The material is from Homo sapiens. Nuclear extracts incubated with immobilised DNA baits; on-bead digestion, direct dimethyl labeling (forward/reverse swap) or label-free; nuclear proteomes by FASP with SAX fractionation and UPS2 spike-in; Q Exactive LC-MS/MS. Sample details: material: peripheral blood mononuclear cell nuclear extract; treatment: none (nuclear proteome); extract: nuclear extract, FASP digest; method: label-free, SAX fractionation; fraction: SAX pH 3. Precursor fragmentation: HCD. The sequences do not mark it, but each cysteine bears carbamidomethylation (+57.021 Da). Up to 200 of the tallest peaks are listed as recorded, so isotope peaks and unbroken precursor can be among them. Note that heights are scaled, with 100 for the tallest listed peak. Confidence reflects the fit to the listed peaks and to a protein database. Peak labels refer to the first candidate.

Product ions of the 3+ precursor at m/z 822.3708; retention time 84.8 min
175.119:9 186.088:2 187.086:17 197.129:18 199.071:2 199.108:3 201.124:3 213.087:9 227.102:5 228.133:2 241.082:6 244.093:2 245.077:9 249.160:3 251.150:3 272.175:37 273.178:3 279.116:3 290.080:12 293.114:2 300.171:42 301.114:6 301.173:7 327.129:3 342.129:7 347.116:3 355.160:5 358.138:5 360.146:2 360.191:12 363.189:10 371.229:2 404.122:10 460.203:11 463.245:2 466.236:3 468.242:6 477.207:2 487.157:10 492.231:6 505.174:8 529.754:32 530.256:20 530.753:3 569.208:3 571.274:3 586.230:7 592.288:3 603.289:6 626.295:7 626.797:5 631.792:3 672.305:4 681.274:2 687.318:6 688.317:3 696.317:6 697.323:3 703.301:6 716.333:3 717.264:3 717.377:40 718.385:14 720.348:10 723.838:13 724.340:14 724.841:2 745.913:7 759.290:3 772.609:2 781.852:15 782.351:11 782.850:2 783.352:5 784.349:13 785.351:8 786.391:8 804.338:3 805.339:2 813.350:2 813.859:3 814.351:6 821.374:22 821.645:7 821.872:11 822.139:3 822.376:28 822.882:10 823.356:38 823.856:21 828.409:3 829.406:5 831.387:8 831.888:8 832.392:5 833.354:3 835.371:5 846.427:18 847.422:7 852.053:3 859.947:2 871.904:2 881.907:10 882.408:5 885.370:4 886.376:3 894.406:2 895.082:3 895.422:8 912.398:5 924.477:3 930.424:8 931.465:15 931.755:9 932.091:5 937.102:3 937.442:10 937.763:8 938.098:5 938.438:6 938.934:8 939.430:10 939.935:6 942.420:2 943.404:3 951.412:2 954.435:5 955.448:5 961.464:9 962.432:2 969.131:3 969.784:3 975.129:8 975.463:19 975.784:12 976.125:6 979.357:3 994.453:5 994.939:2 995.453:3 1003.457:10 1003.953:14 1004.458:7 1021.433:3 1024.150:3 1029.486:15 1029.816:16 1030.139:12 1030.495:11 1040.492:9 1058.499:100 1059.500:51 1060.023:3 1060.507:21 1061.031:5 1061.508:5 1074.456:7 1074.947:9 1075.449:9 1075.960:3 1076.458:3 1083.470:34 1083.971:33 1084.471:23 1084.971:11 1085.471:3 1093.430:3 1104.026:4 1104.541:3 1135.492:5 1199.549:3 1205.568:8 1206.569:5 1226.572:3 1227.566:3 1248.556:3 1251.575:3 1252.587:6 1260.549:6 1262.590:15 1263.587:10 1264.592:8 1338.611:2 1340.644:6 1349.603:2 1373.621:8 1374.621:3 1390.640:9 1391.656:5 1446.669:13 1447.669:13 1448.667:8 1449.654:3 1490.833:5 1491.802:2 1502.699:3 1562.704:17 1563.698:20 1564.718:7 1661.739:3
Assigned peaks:
  363.189 y3
  492.231 y4
  717.377 y6
  846.427 y7
  1058.499 y9
  529.754 y9++
  1205.568 y10
  603.289 y10++
  1262.590 y11
  631.792 y11++
  1390.640 y12
  1562.704 y14
  781.852 y14++
  831.387 y15++
  881.907 y16++
  938.934 y17++
  1003.457 y18++
  1083.470 y19++
  300.171 b2
  460.203 b3
  804.338 b6
  1260.549 b11
  828.409 y7-H2O
  829.406 y7-NH3
  1040.492 y9-H2O
  1373.621 y12-NH3
  687.318 y12-NH3++
  930.424 y17-NH3++
  994.453 y18-H2O++
  994.939 y18-NH3++
  1074.456 y19-H2O++
  942.420 b8-H2O
  943.404 b8-NH3
  272.175 a2
  186.088 QG internal
  199.108 EP-CO internal
  201.124 TV internal
  213.087 PD internal
  227.102 EP internal
  244.093 EN internal
  245.077 DE internal
  290.080 CE internal
  301.114 GDQ internal
  342.129 PDE internal
  347.116 WC internal
  358.138 GDQG internal
  404.122 CEN internal
  505.174 CENT internal
  571.274 PKESE internal
  696.317 PDEPKE internal
  273.178 a2 iso1
  301.173 b2 iso1
  530.256 y9++ iso1
  530.753 y9++ iso2
  697.323 PDEPKE internal iso1
  718.385 y6 iso1
  782.351 y14++ iso1
  782.850 y14++ iso2
  805.339 b6 iso1
  831.888 y15++ iso1
  832.392 y15++ iso2
  882.408 y16++ iso1
  939.430 y17++ iso1
  939.935 y17++ iso2
  1003.953 y18++ iso1
  1004.458 y18++ iso2
  1059.500 y9 iso1
  1060.507 y9 iso2
  1061.508 y9 iso3
  1083.971 y19++ iso1
  1084.471 y19++ iso2
  1084.971 y19++ iso3
  1206.569 y10 iso1
  1263.587 y11 iso1
  1264.592 y11 iso2
  1374.621 y12-NH3 iso1
  1563.698 y14 iso1
Likeliest peptide: LWCENTVGDQGFPDEPKESEK (almost certain)
PTMs: only the fixed ones | Theoretical neutral mass: 2464.0853 Da | Share of listed intensity explained: 54% | From protein: Neutrophil cytosol factor 2 (NCF2, P19878) | Order taken from the database: L1-W2, G8-D9, P13-D14, P16-K17, S19-K21